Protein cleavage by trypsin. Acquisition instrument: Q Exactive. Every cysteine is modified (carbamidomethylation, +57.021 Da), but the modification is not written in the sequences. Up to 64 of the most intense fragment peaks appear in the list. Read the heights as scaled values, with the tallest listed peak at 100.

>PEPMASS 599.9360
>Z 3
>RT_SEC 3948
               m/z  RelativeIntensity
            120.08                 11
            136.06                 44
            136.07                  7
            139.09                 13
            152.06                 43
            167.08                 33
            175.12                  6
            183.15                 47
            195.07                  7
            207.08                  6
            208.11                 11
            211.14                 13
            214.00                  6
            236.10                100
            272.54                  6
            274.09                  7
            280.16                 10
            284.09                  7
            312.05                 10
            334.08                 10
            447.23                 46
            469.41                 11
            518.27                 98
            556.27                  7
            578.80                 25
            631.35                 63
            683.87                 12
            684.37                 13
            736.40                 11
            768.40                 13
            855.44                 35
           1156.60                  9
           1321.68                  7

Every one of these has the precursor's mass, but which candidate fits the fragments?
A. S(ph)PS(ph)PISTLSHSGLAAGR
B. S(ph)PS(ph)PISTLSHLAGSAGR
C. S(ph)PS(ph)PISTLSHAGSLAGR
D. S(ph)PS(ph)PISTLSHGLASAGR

B fits best.

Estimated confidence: firm
What each peak is: b(2)-H3PO4 (167.08), y(1) (175.12), int(PI-CO) (183.15), int(PI) (211.14), b(3)-H3PO4 (334.08), y(5) (447.23), y(6) (518.27), y(12)(2+) (578.80), y(7) (631.35), y(14)(2+) (683.87), y(14)(2+) iso1 (684.37), y(8) (768.40), y(9) (855.44), y(12) (1156.60)